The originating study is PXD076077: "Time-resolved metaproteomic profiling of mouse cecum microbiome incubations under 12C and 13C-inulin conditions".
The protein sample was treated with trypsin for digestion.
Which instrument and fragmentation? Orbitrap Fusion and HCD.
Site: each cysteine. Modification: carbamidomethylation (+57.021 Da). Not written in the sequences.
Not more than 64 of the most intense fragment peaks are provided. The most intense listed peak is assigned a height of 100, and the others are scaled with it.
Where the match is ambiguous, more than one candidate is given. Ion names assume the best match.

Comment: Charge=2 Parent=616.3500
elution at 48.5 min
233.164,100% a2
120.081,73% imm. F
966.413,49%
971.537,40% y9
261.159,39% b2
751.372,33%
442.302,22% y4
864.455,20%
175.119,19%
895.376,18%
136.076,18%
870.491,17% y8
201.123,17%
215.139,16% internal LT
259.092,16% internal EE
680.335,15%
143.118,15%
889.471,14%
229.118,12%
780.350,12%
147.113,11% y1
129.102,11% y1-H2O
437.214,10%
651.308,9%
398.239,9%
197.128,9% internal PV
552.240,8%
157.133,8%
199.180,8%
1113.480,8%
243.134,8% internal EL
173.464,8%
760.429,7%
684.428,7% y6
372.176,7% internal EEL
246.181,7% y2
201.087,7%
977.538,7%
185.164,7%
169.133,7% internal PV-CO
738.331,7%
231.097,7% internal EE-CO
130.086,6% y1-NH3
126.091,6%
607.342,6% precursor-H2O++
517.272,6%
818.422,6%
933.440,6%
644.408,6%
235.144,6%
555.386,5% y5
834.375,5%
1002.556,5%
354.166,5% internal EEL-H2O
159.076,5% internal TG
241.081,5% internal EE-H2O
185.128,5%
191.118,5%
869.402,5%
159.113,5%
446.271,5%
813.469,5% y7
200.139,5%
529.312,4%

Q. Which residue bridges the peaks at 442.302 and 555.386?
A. The gap equals 113.084 and corresponds to leucine or isoleucine (L/I), which has a residue mass of 113.084.

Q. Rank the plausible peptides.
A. FLTGEELPVVK
Probability: 0.99
Lower-ranked matches: none

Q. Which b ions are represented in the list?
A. b2.

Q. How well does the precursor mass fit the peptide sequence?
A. Error -0.4 ppm vs. calculated m/z 616.3503.

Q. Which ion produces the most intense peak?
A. The peak at m/z 233.164 comes from a2, that is, the first 2 residues (FL), charge 1+, minus CO.